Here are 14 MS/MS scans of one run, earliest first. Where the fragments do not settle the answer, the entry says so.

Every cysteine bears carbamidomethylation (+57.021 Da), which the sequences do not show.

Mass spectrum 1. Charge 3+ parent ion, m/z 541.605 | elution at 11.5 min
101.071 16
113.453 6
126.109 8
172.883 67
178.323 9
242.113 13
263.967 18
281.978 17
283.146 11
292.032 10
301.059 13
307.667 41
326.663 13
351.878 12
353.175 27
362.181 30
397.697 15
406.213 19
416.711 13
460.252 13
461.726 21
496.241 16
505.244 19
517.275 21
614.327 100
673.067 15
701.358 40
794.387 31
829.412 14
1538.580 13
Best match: AREHASAAQSPGSPTR
Confidence: 0.99
Annotated peaks: 101.071 immonium Q, 242.113 int. SPG, 283.146 b5^2, 307.667 y6^2, 326.663 b6^2, 353.175 b7-18^2, 362.181 b7^2, 397.697 b8^2, 406.213 y8-18^2, 460.252 y4, 461.726 b9^2, 496.241 b10-18^2, 505.244 b10^2, 517.275 y5, 614.327 y6, 701.358 y7, 794.387 b8, 829.412 y8

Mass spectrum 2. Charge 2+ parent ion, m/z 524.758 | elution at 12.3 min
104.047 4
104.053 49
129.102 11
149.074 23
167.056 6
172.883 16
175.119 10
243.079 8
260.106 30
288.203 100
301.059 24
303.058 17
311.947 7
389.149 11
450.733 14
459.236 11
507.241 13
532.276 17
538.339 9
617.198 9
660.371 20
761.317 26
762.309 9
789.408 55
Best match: MQEKEDLR
Confidence: 0.99
Annotated peaks: 104.053 immonium M, 175.119 y1, 243.079 b2-17, 260.106 b2, 288.203 y2, 389.149 b3, 450.733 y7-17^2, 459.236 y7^2, 532.276 y4, 660.371 y5, 761.317 b6, 789.408 y6

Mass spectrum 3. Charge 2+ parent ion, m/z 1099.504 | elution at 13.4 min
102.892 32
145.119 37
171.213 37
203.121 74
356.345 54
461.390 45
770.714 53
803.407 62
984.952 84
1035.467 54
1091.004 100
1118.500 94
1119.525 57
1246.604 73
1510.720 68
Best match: MVQEAETYKAEDEQQRDK
Confidence: 0.60
Annotated peaks: 203.121 a2, 803.407 y6, 1091.004 precursor-17^2, 1118.500 y9, 1246.604 y10, 1510.720 y12

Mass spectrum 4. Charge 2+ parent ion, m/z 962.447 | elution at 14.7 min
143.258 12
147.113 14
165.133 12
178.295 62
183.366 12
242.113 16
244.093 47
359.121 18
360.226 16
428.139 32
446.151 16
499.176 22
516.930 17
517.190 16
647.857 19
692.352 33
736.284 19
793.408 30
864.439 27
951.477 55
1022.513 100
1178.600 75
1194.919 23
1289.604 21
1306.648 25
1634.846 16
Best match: NEDSATQGVASATGTSSAAAK
Confidence: 0.99
Annotated peaks: 147.113 y1, 244.093 b2, 359.121 b3, 360.226 y4, 428.139 b4-18, 446.151 b4, 499.176 b5-18, 517.190 b5, 692.352 y8, 793.408 y9, 864.439 y10, 951.477 y11, 1022.513 y12, 1178.600 y14, 1306.648 y15

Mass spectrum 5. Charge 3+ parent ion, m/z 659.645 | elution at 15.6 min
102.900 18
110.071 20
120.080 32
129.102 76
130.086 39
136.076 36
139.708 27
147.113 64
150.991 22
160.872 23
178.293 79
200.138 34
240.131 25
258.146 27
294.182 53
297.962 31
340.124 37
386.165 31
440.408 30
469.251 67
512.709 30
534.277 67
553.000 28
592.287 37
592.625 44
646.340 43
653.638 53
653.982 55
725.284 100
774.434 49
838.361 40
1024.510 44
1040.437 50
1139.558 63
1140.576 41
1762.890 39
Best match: SDHEQQISDYKEQLEK
Confidence: 0.90
Annotated peaks: 110.071 immonium H, 129.102 y1-18, 130.086 y1-17, 136.076 immonium Y, 147.113 y1, 258.146 y2-18, 340.124 b3, 386.165 int. EQQ, 469.251 y7^2, 592.287 y14^3, 592.625 y14^3 13C, 646.340 y5, 653.638 precursor-18^3, 725.284 b6, 774.434 y6, 838.361 b7, 1040.437 b9, 1139.558 y9

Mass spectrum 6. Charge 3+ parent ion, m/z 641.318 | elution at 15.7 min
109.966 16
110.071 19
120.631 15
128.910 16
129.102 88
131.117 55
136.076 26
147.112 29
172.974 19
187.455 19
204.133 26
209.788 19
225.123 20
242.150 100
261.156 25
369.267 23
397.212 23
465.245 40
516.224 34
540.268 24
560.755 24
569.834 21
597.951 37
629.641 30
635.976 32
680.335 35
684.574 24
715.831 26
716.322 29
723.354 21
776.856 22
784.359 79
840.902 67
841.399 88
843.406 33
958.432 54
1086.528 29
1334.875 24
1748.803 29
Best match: LQLHESQKDYSQGFGGK
Confidence: 0.99
Annotated peaks: 110.071 immonium H, 129.102 y1-18, 136.076 immonium Y, 147.112 y1, 204.133 y2, 225.123 b2-17, 242.150 b2, 261.156 y3, 465.245 y5, 680.335 y7, 715.831 y13^2, 784.359 y14^2, 840.902 y15^2, 841.399 y15^2 13C, 843.406 y8, 958.432 y9, 1086.528 y10

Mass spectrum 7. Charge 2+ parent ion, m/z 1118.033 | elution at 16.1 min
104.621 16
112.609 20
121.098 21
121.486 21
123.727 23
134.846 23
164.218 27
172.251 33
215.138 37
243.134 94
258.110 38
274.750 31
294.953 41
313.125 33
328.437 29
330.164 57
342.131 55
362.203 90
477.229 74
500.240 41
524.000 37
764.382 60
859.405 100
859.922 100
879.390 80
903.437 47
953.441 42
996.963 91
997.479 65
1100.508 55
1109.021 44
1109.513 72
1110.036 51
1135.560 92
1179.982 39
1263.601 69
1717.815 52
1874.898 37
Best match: LESTSPDEIQKQDSSIDNTK
Confidence: 0.90
Annotated peaks: 215.138 a2, 243.134 b2, 330.164 b3, 342.131 int. PDE, 362.203 y3, 477.229 y4, 500.240 b5-18, 764.382 y7, 859.405 y15^2, 879.390 y8, 953.441 y17^2, 996.963 y18^2, 1100.508 b10, 1109.021 precursor-18^2, 1109.513 precursor-17^2, 1135.560 y10, 1263.601 y11, 1717.815 y15

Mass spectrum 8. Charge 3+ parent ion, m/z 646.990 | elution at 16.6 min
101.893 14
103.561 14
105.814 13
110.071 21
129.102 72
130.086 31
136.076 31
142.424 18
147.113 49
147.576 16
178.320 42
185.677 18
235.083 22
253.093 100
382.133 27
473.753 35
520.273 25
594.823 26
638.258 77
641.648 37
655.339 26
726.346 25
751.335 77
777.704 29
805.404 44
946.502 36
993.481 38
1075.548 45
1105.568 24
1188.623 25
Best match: DHEQQILEYKEHLEK
Confidence: 0.99
Annotated peaks: 110.071 immonium H, 129.102 y1-18, 130.086 y1-17, 136.076 immonium Y, 147.113 y1, 235.083 b2-18, 253.093 b2, 382.133 b3, 473.753 y7^2, 594.823 y9^2, 638.258 b5, 655.339 y5, 751.335 b6, 946.502 y7, 993.481 b8, 1075.548 y8, 1188.623 y9

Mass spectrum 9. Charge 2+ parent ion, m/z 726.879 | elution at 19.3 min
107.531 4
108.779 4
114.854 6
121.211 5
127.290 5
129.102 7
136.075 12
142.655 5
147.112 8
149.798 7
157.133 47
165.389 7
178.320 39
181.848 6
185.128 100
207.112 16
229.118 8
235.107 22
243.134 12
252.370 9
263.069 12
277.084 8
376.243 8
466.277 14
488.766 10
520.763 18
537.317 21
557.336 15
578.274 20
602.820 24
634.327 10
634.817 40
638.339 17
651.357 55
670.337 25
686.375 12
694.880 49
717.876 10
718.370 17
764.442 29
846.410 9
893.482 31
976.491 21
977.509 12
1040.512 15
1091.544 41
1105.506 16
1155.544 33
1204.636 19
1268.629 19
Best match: LALDM(ox)EINAYRK
Confidence: 0.99
Annotated peaks: 129.102 y1-18, 136.075 immonium Y, 147.112 y1, 157.133 a2, 185.128 b2, 207.112 int. AY-28, 229.118 int. LD, 235.107 int. AY, 243.134 int. EI, 263.069 int. DM(ox), 277.084 int. M(ox)E, 466.277 y3, 488.766 y8-64^2, 520.763 y8^2, 537.317 y4, 578.274 y9^2, 602.820 y10-64^2, 634.327 y5-17, 634.817 y10^2, 638.339 y11-64^2, 651.357 y5, 670.337 y11^2, 694.880 precursor-64^2, 717.876 precursor-18^2, 718.370 precursor-17^2, 764.442 y6, 893.482 y7, 1040.512 y8, 1091.544 y9-64, 1155.544 y9, 1204.636 y10-64, 1268.629 y10

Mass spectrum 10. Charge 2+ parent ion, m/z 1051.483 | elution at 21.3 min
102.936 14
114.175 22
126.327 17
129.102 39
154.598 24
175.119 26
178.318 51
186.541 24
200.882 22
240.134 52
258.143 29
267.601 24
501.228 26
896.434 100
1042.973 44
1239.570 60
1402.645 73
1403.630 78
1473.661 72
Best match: EKNEQAYDEVFQNANFR
Confidence: 0.90
Annotated peaks: 175.119 y1, 240.134 b2-18, 258.143 b2, 501.228 b4, 896.434 y7, 1042.973 precursor-17^2, 1239.570 y10, 1402.645 y11, 1473.661 y12

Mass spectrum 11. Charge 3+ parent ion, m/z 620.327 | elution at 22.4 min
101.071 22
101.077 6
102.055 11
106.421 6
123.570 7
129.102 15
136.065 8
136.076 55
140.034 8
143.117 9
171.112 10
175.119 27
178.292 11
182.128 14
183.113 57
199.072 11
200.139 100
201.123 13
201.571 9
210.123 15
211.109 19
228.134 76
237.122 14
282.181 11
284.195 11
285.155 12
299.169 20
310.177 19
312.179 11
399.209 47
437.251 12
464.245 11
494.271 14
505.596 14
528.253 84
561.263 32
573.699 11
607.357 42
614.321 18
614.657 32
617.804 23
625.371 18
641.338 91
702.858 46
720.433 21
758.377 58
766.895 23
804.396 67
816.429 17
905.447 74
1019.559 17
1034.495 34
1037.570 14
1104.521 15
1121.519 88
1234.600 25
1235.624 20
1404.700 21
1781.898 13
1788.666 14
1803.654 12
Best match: QVVQGLLSETYLESHR
Confidence: 0.99
Annotated peaks: 101.071 a1, 102.055 immonium E, 136.076 immonium Y, 143.117 int. GL-28, 171.112 int. GL, 175.119 y1, 183.113 int. LS-18, 200.139 a2, 201.123 int. LS, 210.123 b2-18, 211.109 b2-17, 228.134 b2, 284.195 int. GLL, 285.155 int. VQG, 299.169 int. QGL, 310.177 b3-17, 312.179 y2, 399.209 y3, 437.251 b4-18, 494.271 b5-18, 528.253 y4, 561.263 y9^2, 607.357 b6-18, 614.321 precursor-18^3, 614.657 precursor-17^3, 617.804 y10^2, 625.371 b6, 641.338 y5, 702.858 y12^2, 720.433 b7-18, 758.377 y13-17^2, 766.895 y13^2, 804.396 y6, 816.429 y14^2, 905.447 y7, 1034.495 y8, 1037.570 b10-18, 1121.519 y9, 1234.600 y10, 1404.700 y12

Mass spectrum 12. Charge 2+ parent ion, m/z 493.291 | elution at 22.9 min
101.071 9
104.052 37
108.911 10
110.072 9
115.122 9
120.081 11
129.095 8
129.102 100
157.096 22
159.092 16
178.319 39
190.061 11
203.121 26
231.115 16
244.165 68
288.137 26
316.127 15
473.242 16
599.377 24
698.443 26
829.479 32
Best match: GVMVLEIPK
Confidence: 0.99
Annotated peaks: 104.052 immonium M, 129.102 a2, 157.096 b2, 203.121 int. VM-28, 231.115 int. VM, 244.165 y2, 288.137 b3, 473.242 int. MVLE, 599.377 y5, 698.443 y6, 829.479 y7

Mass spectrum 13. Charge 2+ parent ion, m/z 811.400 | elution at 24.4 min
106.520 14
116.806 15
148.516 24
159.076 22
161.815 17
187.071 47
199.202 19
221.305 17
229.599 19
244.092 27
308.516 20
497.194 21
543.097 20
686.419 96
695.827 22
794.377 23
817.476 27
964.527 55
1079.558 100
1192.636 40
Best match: GEENIDFMPTILSR
Confidence: 0.90
Annotated peaks: 159.076 a2, 187.071 b2, 244.092 int. EN, 686.419 y6, 964.527 y8, 1079.558 y9, 1192.636 y10

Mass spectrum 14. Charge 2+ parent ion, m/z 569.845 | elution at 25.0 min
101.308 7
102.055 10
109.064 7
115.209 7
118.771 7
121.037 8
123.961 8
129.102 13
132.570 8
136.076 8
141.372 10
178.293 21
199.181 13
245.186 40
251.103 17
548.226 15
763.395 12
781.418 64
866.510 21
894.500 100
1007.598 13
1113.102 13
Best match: ELRDPGLLLL
Confidence: 0.90
Annotated peaks: 102.055 a1, 245.186 y2, 763.395 b7-18, 781.418 b7, 866.510 a8, 894.500 b8, 1007.598 b9

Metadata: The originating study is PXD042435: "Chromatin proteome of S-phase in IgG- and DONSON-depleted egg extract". Sample source (organism): Xenopus laevis. Experimental condition: material: egg extract replicating chromatin; fraction: band 07. Digestion: trypsin. The data come from Orbitrap Fusion Lumos.